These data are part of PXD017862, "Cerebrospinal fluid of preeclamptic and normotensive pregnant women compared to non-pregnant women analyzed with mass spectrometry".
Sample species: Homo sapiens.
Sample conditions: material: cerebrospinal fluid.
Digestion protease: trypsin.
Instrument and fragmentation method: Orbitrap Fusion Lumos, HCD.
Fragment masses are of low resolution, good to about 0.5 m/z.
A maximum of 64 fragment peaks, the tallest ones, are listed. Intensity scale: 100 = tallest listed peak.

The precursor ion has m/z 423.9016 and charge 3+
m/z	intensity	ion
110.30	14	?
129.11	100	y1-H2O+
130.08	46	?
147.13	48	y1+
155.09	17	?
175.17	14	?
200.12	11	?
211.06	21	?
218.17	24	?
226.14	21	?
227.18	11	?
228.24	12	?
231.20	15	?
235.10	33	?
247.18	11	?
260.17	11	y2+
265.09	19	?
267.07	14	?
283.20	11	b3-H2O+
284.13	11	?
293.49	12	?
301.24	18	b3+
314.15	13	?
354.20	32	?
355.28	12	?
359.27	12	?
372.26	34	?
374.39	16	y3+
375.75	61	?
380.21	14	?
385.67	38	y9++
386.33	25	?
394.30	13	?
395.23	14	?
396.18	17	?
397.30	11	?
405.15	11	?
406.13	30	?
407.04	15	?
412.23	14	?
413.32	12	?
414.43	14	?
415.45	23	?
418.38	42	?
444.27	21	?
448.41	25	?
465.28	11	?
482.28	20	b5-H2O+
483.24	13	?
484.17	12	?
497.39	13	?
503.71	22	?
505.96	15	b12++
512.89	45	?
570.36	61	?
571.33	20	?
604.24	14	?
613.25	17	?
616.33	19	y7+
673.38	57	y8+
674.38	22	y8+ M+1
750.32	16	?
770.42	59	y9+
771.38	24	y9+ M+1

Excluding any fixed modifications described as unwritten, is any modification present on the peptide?
No reportable modification.

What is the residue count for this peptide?
A total of 14 residues.

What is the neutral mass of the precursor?
1268.683 Da, the result of (m/z minus 1.00728) times 3.

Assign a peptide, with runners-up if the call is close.
KGDKAPGGGGANLK - very strong, 99%

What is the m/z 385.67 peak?
Ion: y9++. m/z: 385.67. Corresponds to the last 9 residues (PGGGGANLK), charge 2+.